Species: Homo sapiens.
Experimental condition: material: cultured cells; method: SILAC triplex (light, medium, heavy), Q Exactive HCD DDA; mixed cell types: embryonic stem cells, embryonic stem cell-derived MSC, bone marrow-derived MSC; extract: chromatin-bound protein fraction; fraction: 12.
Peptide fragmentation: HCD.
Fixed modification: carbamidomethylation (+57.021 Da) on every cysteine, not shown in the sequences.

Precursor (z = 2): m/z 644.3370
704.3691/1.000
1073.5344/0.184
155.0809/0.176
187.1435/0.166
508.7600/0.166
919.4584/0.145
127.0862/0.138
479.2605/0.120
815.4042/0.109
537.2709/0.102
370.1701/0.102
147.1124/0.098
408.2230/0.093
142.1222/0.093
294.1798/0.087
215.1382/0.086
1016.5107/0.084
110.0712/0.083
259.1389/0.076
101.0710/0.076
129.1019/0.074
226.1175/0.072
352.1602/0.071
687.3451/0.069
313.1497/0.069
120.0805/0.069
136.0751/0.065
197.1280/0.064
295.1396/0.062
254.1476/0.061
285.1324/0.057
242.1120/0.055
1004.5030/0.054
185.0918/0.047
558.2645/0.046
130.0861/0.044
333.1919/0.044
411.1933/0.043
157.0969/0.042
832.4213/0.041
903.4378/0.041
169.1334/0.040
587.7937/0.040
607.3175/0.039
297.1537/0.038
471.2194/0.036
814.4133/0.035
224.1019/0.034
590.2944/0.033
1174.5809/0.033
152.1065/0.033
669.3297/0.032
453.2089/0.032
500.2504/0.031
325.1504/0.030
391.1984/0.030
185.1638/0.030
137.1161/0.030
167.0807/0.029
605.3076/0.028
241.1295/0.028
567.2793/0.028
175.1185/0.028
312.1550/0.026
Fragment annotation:
147.1124,y1
294.1798,y2
408.2230,y3
479.2605,y4
607.3175,y5
704.3691,y6
832.4213,y7
919.4584,y8
1016.5107,y9
508.7600,y9(2+)
1073.5344,y10
537.2709,y10(2+)
1174.5809,y11
587.7937,y11(2+)
215.1382,b2
129.1019,y1-18
130.0861,y1-17
391.1984,y3-17
590.2944,y5-17
687.3451,y6-17
815.4042,y7-17
500.2504,y9-17(2+)
197.1280,b2-18
254.1476,b3-18
567.2793,b6-17
187.1435,a2
127.0862,internal GP-28
155.0809,internal GP
157.0969,internal PS-28
167.0807,internal PS-18
185.0918,internal PS
224.1019,internal GPS-18
226.1175,internal QP
242.1120,internal GPS
295.1396,internal PSQ-18
297.1537,internal PQA
313.1497,internal PSQ
370.1701,internal GPSQ
558.2645,internal PQANF
101.0710,immonium Q
120.0805,immonium F
Best candidate: LTGPSQPQANFK (prob. 0.99)
Theoretical neutral mass: 1286.6619 Da; Precursor mass error: -1.9 ppm; Explained intensity: 80%; Backbone bonds with an ion: 11 of 11; From protein: Spliceosome-associated protein CWC15 homolog (CWC15, Q9P013); Position in protein: 172-183; Taxon: Homo sapiens; Measured neutral mass: 1286.659 Da; Residues whose order the peaks leave open: none